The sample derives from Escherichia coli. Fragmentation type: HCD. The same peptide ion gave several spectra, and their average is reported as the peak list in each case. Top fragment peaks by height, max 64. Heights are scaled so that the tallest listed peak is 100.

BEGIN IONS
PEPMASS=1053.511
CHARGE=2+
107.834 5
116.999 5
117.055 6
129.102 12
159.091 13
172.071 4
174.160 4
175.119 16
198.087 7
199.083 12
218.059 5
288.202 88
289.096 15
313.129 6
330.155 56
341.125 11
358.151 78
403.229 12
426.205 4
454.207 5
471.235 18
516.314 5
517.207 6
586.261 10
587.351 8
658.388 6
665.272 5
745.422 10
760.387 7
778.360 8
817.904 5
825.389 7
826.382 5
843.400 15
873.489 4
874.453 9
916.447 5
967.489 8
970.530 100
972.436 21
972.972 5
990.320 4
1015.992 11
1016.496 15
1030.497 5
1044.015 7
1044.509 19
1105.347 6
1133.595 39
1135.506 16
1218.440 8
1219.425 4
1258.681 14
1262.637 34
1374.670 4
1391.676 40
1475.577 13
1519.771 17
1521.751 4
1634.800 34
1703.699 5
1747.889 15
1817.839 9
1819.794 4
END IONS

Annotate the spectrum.
159.091  W immonium
175.119  y1
288.202  y2
341.125  b2-H2O
403.229  y3
454.207  b3-H2O
516.314  y4
587.351  y5
658.388  y6
745.422  y7
760.387  y13++
817.904  y14++
843.400  b14-H2O++
874.453  y15++
970.530  y9
1044.509  parent-H2O++
1133.595  y10
1262.637  y11
1391.676  y12
1519.771  y13
1634.800  y14
1747.889  y15

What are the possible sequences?
NW[+58.0055]IDKEEYPQSAAIDLR [near certain]

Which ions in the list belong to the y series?
y1, y2, y3, y4, y5, y6, y7, y9, y10, y11, y12, y13, y14 and y15.

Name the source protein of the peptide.
Glutamate decarboxylase alpha (gadA, P69908), residues 83 to 99 (shared; other genes: 1).